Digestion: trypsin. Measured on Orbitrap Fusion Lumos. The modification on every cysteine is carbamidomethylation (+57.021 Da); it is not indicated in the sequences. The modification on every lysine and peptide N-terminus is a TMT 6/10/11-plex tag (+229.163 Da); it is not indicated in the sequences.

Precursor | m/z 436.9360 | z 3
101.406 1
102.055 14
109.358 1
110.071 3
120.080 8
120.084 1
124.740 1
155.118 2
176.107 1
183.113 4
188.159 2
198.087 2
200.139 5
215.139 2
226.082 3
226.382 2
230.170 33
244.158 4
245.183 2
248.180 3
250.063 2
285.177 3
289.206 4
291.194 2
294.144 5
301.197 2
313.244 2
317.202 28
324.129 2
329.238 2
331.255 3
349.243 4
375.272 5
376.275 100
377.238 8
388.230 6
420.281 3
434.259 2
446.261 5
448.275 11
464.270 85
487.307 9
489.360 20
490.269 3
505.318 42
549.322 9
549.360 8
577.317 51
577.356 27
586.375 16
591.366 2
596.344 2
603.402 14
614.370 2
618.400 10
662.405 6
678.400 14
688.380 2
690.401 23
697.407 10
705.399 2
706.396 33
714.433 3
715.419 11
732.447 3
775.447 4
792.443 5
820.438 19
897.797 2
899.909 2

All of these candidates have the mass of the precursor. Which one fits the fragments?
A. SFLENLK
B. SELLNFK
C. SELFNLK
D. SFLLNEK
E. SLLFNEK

Answer: A
Ion matches (b and y): 10 for A, 2 for B, 7 for C, 6 for D and 3 for E.

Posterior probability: 0.98
Peak identities:
| m/z | ion |
|---|---|
| 376.275 | y1 |
| 464.270 | b2 |
| 706.396 | b4 |
| 230.170 | whole tag |
| 317.202 | b1 |
| 577.356 | b3 |
| 489.360 | y2 |
| 820.438 | b5 |
| 586.375 | y3-NH3 |
| 102.055 | E immonium |
| 603.402 | y3 |
| 678.400 | a4 |
| 715.419 | y4-NH3 |
| 549.360 | a3 |
| 120.080 | F immonium |
| 792.443 | a5 |
| 446.261 | b2-H2O |
| 289.206 | a1 |
| 732.447 | y4 |
| 714.433 | y4-H2O |
| 688.380 | b4-H2O |
| 245.183 | y2++ |